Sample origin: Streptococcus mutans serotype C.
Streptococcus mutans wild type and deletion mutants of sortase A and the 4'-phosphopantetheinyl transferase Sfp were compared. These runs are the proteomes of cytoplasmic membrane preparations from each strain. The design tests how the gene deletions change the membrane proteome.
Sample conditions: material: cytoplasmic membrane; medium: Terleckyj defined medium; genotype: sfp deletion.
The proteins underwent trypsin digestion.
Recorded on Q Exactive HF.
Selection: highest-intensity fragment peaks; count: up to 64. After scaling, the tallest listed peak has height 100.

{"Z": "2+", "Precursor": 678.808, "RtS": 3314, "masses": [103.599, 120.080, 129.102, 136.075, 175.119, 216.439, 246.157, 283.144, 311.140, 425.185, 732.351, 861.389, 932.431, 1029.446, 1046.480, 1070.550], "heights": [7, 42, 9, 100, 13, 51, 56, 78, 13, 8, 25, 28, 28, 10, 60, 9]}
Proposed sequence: YFNAEQ[Deamidated]ELDAR
Match confidence: probable, 95%
Monoisotopic mass: 1355.5994 Da
Bond coverage: 6 of 10
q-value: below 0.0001
From protein: Ribosome hibernation promoting factor (raiA, A0AAX1K1E3)
Annotated peaks: 136.075 (immonium Y), 283.144 (a2), 1046.480 (y9), 246.157 (y2), 120.080 (immonium F), 861.389 (y7), 932.431 (y8), 732.351 (y6), 175.119 (y1), 311.140 (b2), 1029.446 (y9-NH3), 425.185 (b3)